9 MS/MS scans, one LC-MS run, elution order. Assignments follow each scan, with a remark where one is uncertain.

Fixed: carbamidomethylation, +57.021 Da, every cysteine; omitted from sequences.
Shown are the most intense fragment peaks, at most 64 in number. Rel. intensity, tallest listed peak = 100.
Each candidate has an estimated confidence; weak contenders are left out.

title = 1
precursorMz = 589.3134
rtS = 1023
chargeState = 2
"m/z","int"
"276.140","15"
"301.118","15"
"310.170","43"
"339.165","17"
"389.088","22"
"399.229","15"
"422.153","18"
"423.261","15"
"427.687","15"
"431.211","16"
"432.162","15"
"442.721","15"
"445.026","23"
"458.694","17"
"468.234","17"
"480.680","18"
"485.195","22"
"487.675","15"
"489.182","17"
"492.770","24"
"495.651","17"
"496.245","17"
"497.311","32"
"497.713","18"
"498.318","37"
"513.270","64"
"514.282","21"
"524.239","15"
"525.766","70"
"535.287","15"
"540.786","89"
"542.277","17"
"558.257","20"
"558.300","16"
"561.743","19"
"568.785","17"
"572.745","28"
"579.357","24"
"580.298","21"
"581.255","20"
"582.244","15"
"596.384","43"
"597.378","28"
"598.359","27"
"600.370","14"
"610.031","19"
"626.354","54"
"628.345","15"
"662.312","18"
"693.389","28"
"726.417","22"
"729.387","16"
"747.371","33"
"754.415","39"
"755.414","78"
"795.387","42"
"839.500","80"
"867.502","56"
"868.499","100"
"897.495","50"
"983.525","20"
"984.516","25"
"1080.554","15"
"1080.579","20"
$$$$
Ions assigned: 540.786 y10^2; 596.384 y5; 497.311 y4; 693.389 y6-H2O; 579.357 y5-NH3; 1080.579 y10; 983.525 y9; 339.165 b4; 582.244 b6
Peptide: PPSGQDVPRPK
Confidence in the match: 60%

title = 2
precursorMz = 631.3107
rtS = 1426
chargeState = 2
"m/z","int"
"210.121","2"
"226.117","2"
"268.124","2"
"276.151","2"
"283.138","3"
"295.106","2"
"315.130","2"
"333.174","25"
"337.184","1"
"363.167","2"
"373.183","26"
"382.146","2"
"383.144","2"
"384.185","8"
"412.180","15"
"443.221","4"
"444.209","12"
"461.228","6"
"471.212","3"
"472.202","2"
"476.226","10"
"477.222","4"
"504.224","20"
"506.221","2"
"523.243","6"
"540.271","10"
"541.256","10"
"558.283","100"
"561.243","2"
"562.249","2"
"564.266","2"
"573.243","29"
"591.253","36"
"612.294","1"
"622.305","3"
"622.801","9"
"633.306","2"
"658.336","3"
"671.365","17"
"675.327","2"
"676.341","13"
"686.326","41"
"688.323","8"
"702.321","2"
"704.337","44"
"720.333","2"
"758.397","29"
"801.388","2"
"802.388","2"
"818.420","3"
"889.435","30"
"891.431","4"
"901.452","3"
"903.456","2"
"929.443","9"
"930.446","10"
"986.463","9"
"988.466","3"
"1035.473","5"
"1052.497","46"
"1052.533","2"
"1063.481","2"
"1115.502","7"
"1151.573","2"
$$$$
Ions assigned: no assignments
Peptide: unassigned

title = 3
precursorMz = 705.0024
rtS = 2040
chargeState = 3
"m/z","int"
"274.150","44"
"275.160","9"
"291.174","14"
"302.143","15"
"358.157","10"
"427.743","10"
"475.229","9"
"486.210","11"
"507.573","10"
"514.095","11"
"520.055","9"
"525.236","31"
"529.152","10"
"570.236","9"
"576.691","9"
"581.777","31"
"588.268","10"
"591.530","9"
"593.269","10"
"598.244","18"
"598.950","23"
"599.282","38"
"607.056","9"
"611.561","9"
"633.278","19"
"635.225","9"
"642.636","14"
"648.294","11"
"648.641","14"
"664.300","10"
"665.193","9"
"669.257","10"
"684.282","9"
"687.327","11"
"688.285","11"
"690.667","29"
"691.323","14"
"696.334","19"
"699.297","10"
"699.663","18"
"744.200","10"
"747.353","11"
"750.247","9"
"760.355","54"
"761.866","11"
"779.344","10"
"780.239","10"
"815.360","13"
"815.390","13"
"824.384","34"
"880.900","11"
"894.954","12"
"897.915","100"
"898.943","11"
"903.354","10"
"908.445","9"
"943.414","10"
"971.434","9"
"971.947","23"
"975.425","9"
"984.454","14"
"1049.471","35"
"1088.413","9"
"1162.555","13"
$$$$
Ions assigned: 897.915 y14^2; 760.355 y12^2; 599.282 y14^3+i; 1049.471 y8; 824.384 y13^2; 525.236 y8^2; 581.777 y9^2; 598.950 y14^3; 302.143 b2-NH3; 291.174 a2; 815.360 y6; 1162.555 y9; 687.327 y11-NH3^2; 761.866 b12^2; 358.157 internal-EEV; 975.425 b15-NH3^2
Peptide: K[+43.0058]FFQEEVIPHHSEWEK
Confidence in the match: 40%

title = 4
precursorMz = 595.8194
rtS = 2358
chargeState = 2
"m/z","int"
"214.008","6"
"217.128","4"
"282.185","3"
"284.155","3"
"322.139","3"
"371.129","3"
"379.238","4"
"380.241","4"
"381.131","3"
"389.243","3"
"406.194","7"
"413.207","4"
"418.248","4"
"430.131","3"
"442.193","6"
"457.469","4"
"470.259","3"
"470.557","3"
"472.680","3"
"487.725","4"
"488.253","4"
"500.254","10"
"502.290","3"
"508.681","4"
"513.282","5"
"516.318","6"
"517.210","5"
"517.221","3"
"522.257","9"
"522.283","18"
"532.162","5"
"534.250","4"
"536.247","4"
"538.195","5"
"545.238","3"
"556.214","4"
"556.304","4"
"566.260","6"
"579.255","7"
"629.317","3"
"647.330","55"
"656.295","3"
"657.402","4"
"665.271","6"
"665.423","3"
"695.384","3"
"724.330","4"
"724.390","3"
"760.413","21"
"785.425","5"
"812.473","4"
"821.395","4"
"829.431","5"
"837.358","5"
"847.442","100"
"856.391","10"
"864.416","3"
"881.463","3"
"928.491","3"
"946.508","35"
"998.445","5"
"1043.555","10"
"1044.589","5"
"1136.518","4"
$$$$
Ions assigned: 847.442 y8; 647.330 y6; 946.508 y9; 760.413 y7; 522.283 y10^2; 1043.555 y10; 406.194 y4; 513.282 y10-H2O^2; 829.431 y8-H2O; 413.207 b4-H2O; 217.128 a2; 657.402 b6; 534.250 y5; 629.317 y6-H2O; 470.259 internal-ILQN[+0.9840]; 517.221 y5-NH3; 928.491 y9-H2O
Peptide: FPVSILQN[+0.9840]GSK
Confidence in the match: 95%

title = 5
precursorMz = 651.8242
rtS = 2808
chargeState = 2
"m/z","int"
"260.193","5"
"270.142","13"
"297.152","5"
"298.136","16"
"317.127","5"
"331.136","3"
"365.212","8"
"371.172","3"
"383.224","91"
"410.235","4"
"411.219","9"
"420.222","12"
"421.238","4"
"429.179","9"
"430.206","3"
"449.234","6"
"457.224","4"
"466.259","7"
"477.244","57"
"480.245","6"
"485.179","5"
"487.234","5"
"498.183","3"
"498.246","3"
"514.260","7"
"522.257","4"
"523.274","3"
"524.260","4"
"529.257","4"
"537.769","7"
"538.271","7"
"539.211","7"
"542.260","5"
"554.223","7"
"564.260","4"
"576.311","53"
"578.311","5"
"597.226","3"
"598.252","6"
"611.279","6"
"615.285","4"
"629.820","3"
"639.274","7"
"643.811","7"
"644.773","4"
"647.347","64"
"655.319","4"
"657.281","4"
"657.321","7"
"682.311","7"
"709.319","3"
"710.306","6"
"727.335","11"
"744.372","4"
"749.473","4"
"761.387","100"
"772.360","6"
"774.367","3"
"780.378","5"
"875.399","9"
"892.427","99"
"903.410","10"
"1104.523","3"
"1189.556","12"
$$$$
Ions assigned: 761.387 y7; 892.427 y8; 383.224 a4; 647.347 y6; 477.244 y4; 576.311 y5; 298.136 b3; 270.142 a3; 1189.556 y11; 420.222 y3; 727.335 b7; 875.399 y8-NH3; 411.219 b4; 639.274 b6-NH3; 514.260 a5; 538.271 y10^2+i; 537.769 y10^2; 710.306 b7-NH3; 260.193 y2; 542.260 b5; 317.127 internal-MNA; 529.257 y10-NH3^2; 430.206 internal-LMNA; 709.319 b7-H2O; 331.136 internal-GCL
Peptide: IDS[-18.0106]LMNAVGCLK
Confidence in the match: 75%
Could also be: ID[-18.0106]SLMNAVGCLK (confidence 15%)

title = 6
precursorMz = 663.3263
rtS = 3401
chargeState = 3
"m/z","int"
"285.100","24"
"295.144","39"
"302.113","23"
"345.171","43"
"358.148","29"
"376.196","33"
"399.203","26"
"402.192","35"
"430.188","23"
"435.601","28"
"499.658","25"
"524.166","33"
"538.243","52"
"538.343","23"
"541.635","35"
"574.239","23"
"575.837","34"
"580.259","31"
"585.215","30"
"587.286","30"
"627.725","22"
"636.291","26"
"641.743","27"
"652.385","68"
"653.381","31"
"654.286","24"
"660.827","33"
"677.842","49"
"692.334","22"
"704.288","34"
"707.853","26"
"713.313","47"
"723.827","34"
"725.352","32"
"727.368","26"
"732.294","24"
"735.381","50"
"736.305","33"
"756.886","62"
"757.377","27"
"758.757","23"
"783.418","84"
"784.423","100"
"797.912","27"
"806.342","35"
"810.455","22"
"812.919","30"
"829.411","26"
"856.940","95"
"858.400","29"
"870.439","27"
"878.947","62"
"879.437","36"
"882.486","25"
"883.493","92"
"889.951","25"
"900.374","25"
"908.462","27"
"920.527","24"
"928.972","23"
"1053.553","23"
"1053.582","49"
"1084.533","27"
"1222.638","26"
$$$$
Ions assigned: 783.418 y6; 652.385 y5; 756.886 y12^2; 1053.582 y8; 797.912 y13-NH3^2; 1222.638 y9-NH3; 882.486 y7; 302.113 b3-H2O; 928.972 y16^2; 538.343 y4
Peptide: MTSGVTGDWK[+43.0058]VMNILHR
Confidence in the match: 40%

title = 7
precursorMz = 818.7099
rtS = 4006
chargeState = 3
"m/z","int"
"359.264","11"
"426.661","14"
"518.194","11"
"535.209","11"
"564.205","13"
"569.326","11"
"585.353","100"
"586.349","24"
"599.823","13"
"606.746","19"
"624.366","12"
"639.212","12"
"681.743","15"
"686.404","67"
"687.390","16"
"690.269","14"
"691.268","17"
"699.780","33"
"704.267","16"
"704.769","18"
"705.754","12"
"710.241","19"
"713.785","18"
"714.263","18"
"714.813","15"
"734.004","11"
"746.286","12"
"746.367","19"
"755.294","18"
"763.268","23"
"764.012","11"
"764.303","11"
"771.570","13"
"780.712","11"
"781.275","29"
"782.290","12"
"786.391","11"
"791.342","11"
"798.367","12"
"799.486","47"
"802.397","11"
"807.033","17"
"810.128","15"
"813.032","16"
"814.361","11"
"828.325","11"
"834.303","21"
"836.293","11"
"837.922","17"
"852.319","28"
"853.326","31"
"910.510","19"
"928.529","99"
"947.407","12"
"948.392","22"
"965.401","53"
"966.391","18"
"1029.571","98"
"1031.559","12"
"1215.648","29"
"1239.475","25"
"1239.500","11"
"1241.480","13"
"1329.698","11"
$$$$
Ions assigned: 585.353 y5; 928.529 y8; 1029.571 y9; 686.404 y6; 965.401 b8; 799.486 y7; 781.275 b6; 1215.648 y10; 852.319 b7; 1239.475 b10; 763.268 b6-H2O; 948.392 b8-NH3; 834.303 b7-H2O; 710.241 b5; 910.510 y8-H2O; 755.294 b12-NH3^2; 704.769 b11-NH3^2; 813.032 precursor-NH3^3; 704.267 b11-H2O^2; 714.813 b12-H3PO4^2; 426.661 b7^2; 599.823 y10-NH3^2; 947.407 b8-H2O; 1329.698 y11; 359.264 y3; 828.325 b13^2
Peptide: ERS[+79.9663]EQAALCNWTELTPEVLK
Confidence in the match: 95%

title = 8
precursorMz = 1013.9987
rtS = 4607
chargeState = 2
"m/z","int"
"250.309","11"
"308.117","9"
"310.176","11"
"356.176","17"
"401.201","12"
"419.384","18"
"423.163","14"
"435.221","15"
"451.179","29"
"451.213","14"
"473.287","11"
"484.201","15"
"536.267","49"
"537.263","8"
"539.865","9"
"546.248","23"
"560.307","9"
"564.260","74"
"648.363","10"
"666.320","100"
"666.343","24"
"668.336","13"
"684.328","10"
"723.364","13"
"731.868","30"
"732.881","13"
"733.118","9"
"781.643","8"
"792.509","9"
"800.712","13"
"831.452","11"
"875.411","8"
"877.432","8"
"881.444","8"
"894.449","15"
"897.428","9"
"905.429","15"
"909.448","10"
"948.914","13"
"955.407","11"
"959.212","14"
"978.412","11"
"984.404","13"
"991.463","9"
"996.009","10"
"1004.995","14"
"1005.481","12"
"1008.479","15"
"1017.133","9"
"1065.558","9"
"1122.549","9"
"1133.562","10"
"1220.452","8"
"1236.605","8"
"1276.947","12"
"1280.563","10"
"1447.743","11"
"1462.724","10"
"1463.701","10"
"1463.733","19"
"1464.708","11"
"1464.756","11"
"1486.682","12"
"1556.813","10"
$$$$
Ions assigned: 666.320 y5; 564.260 b5; 536.267 a5; 731.868 y12^2; 451.179 b4; 546.248 b5-H2O; 1463.733 y12+i; 905.429 b8; 894.449 y7; 1008.479 y8; 1004.995 precursor-NH3^2; 723.364 y12-NH3^2; 401.201 internal-TADI; 310.176 y2; 1462.724 y12; 1556.813 b14; 991.463 y8-NH3; 881.444 y15^2
Peptide: YTADIPMLLNDIPVCYK selected as M+1
Confidence in the match: 99%

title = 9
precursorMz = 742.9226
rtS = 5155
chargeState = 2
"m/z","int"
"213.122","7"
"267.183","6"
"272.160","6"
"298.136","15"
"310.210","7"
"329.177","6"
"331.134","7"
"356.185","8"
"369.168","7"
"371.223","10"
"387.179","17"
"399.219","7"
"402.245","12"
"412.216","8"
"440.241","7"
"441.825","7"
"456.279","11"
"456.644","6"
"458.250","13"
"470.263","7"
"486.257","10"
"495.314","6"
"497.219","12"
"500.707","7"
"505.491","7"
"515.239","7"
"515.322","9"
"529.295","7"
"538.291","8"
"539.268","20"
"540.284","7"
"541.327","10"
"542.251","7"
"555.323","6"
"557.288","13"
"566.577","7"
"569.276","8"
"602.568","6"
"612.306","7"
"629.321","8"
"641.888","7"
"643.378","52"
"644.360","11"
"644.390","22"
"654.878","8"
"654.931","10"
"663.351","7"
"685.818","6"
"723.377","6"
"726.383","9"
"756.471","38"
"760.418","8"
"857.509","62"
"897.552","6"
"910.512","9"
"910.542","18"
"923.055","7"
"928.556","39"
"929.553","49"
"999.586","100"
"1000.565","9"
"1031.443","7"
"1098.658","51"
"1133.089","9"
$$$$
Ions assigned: 999.586 y10; 857.509 y8; 643.378 y6; 1098.658 y11; 928.556 y9; 756.471 y7; 910.542 y9-H2O; 387.179 b4; 557.288 b6; 402.245 y3; 486.257 b5; 541.327 y11-NH3^2; 515.322 y4; 654.878 y13-H2O^2; 369.168 b4-H2O; 529.295 a6; 399.219 internal-AN[+0.9840]LV; 272.160 internal-TLG
Peptide: SAN[+0.9840]LVAATLGAILNR
Confidence in the match: 95%

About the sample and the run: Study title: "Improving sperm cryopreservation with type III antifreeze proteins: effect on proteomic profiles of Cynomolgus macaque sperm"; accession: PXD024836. The proteins had been digested by trypsin. Measured on timsTOF Pro.